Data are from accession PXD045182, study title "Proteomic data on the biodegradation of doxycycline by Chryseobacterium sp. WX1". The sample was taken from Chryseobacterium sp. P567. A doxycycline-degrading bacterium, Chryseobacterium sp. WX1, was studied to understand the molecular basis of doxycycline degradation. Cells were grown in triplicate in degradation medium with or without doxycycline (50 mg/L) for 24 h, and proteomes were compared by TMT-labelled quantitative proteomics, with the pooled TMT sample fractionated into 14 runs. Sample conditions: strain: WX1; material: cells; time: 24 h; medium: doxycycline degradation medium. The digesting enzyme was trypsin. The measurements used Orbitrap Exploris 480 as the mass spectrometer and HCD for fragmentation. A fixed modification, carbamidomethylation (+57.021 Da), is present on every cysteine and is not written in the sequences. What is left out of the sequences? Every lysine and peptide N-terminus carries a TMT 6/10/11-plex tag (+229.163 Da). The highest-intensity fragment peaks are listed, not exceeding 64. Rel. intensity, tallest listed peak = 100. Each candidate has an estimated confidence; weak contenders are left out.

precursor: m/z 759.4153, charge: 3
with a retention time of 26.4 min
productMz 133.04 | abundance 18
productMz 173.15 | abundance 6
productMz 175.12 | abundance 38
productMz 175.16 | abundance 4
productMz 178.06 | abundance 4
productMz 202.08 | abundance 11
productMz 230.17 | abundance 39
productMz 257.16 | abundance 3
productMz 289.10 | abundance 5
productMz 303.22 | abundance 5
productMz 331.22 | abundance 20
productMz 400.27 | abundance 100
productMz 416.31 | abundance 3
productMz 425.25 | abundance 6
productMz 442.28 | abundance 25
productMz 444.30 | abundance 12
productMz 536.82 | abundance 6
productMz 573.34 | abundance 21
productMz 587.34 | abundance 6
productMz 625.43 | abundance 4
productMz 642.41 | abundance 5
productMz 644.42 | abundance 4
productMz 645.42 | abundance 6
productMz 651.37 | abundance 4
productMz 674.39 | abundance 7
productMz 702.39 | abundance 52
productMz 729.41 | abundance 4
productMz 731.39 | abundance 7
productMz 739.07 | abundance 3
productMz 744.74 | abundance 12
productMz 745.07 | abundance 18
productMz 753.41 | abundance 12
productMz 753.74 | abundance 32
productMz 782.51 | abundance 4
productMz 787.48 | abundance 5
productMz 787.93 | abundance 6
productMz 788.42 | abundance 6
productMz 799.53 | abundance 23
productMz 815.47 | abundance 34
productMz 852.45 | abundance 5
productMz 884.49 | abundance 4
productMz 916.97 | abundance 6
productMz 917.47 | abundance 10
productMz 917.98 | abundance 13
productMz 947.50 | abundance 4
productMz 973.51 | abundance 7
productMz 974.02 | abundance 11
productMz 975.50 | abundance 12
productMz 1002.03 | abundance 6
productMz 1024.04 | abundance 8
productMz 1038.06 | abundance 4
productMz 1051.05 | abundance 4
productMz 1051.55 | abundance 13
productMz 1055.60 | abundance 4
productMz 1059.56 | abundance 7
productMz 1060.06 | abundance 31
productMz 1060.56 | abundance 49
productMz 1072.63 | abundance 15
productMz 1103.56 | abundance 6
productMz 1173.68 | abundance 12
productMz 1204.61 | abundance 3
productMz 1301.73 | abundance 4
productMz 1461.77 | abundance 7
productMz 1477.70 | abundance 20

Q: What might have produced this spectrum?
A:
1. TIEEICQTGTDKPAVR [firm]

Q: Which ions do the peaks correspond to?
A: 133.04 immonium C(cam), 175.12 y1, 230.17 tag ion, 257.16 y2-NH3, 289.10 int. CQ, 303.22 a1, 331.22 b1, 400.27 y5 2+, 416.31 a2, 425.25 y4-NH3, 442.28 y4, 444.30 b2, 536.82 y8 2+, 573.34 b3, 587.34 y9 2+, 625.43 int. KPAV, 651.37 y10 2+, 674.39 a4, 702.39 b4, 731.39 y11 2+, 753.41 prec-H2O 3+, 753.74 prec-NH3 3+, 782.51 y5-NH3, 787.48 a5, 787.93 y12 2+, 799.53 y5, 815.47 b5, 852.45 y13 2+, 916.97 y14 2+, 917.47 y14 2+ isotope, 917.98 b12 2+, 947.50 a6, 973.51 y15 2+, 974.02 y15 2+ isotope, 975.50 b6, 1002.03 b14 2+, 1055.60 y8-NH3, 1072.63 y8, 1103.56 b7, 1173.68 y9, 1204.61 b8, 1301.73 y10, 1461.77 y11, 1477.70 b11

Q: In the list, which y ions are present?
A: y1, y4, y5, y8, y9, y10, y11, y12, y13, y14 and y15.

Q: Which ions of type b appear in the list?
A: b1, b2, b3, b4, b5, b6, b7, b8, b11, b12 and b14.

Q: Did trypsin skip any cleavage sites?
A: Count: 0.

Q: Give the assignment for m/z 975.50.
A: The identity of the m/z 975.50 peak is b6: the first 6 residues (TIEEIC), charge 1+.